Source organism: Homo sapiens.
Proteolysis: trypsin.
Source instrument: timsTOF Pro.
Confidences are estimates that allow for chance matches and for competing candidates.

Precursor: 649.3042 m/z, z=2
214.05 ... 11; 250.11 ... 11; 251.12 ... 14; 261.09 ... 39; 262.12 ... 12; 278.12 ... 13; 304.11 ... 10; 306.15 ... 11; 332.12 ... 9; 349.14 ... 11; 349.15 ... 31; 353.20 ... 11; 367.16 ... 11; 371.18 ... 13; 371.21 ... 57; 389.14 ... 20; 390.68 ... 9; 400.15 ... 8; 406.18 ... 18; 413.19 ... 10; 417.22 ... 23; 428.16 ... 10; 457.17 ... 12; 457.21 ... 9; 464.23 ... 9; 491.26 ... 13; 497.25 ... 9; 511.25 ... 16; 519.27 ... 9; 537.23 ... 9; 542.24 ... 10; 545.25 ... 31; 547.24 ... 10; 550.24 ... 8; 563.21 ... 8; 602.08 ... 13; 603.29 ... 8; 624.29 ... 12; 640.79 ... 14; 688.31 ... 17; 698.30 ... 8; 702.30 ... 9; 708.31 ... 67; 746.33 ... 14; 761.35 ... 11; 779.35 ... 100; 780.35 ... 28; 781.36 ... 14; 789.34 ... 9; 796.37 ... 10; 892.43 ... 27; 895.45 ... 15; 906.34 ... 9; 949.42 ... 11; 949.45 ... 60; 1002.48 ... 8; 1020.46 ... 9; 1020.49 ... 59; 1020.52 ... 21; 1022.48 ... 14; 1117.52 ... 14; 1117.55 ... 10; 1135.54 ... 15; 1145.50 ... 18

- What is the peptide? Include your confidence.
  YNAGLAYC[Propionamide]HSK
Match confidence: very strong

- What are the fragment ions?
  250.11 (a2); 261.09 (b2-NH3); 278.12 (b2); 332.12 (b3-NH3); 349.15 (b3); 353.20 (y3-H2O); 371.21 (y3); 389.14 (b4-NH3); 406.18 (b4); 545.25 (y4); 640.79 (p-NH3++); 708.31 (y5); 761.35 (y6-H2O); 779.35 (y6); 892.43 (y7); 949.45 (y8); 1002.48 (y9-H2O); 1020.49 (y9); 1117.52 (y10-NH3)

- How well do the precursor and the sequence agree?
  m/z calculated: 649.3033. Resulting error: +1.3 ppm.

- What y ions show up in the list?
  y3, y4, y5, y6, y7, y8 and y9.

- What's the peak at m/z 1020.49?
  The ion y9 gives the peak at m/z 1020.49; it corresponds to the last 9 residues (AGLAYCHSK), charge 1+.

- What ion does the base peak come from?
  What appears at m/z 779.35 is y6, namely the last 6 residues (AYCHSK), charge 1+.